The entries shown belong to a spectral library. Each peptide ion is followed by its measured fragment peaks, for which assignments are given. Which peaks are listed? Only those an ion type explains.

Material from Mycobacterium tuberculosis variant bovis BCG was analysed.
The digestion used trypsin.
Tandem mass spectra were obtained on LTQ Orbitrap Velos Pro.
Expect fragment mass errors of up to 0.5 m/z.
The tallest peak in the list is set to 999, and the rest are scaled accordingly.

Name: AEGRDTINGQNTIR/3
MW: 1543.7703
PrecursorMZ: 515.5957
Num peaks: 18
175.09 188 y1
288.12 999 y2
372.25 172 b7++ or y3-NH3
389.31 213 y3
397.25 157 b4-NH3
401.89 580 y7++
414.21 347 b4
429.25 225 b8++
448.95 153 b9-H2O++ or y12+++
630.27 221 b6
631.39 242 y5
673.00 824 y12++
688.42 387 y6
743.40 447 b7
744.47 143 b7 iso1
785.38 189 y7-NH3
802.44 412 y7
803.46 139 y7 iso1
How sure: near certain, 99%

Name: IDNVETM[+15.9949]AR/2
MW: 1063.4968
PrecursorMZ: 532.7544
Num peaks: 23
175.10 33 y1
229.09 88 b2
246.10 75 y2
303.18 67 y5-H2O++
343.18 130 b3
393.17 63 y3
414.23 226 a4
418.63 95 y7++
425.27 36 b4-NH3
442.26 265 b4
494.30 292 y4
495.24 52 y4 iso1
523.92 555 precursor-H2O++
554.30 42 b5-NH3
571.33 91 b5
605.31 42 y5-H2O
623.31 999 y5
624.28 228 y5 iso1
722.37 166 y6
723.44 44 y6 iso1
836.41 249 y7
837.38 79 y7 iso1
951.49 83 y8
How sure: near certain, 99%

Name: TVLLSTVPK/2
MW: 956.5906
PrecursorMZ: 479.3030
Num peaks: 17
173.12 215 a2
201.08 206 b2
244.18 63 y2
314.22 84 b3
343.23 15 y3
379.34 70 y7++
409.30 10 b4-H2O
444.33 20 y4
470.47 54 precursor-H2O++
531.37 169 y5
532.40 24 y5 iso1
644.47 199 y6
645.42 36 y6 iso1
696.42 56 b7-H2O
714.50 38 b7
757.53 999 y7
758.51 240 y7 iso1
How sure: near certain, 99%

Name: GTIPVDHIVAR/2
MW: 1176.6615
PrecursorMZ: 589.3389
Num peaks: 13
254.07 47 b3-H2O
345.20 19 y3
405.11 46 y7++
453.85 999 y8++
458.27 22 y4
510.47 95 y9++
580.41 628 precursor-H2O++
595.29 37 y5
710.32 60 y6
711.39 19 y6 iso1
809.44 35 y7
906.47 322 y8
907.46 154 y8 iso1
How sure: near certain, 99%